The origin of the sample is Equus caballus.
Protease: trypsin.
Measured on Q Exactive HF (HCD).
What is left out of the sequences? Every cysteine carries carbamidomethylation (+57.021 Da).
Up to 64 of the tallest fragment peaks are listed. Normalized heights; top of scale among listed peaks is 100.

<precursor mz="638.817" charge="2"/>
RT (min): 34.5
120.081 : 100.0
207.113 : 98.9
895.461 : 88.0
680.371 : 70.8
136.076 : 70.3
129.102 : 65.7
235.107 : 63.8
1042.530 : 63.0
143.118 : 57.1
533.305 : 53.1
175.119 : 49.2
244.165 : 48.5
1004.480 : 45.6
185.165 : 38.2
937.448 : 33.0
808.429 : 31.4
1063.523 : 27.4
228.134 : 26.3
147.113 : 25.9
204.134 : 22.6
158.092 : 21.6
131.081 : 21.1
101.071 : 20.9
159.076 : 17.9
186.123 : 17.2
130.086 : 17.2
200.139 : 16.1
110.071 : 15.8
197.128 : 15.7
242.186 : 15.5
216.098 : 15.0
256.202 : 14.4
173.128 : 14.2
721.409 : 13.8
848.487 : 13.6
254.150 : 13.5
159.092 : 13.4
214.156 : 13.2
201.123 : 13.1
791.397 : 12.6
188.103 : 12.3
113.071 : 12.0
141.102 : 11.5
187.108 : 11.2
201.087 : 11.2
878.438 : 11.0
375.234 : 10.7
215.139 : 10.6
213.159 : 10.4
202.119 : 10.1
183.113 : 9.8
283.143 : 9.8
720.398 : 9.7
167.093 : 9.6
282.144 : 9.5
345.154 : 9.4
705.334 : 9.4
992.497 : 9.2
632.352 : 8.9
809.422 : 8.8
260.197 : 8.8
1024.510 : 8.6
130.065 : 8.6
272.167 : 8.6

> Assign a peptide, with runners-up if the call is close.
AYFSQFGTVTR (prob. 0.99)

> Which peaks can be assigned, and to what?
175.119,y1
375.234,y3
533.305,y5
680.371,y6
808.429,y7
895.461,y8
1042.530,y9
235.107,b2
158.092,y1-NH3
791.397,y7-NH3
878.438,y8-NH3
1024.510,y9-H2O
207.113,a2
131.081,int. GT-CO
159.076,int. GT
173.128,int. TV-CO
183.113,int. TV-H2O
188.103,int. SQ-CO
201.123,int. TV
216.098,int. SQ
101.071,imm. Q
120.081,imm. F
136.076,imm. Y

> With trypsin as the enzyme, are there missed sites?
Missed cleavages: none.

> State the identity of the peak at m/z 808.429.
The peak at m/z 808.429 belongs to y7, i.e. the last 7 residues (QFGTVTR), charge 1+.

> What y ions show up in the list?
y1, y3, y5, y6, y7, y8 and y9.

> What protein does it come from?
Nucleolar protein interacting with the FHA domain of MKI67 (NIFK, F7ASK0), residues 63 to 73.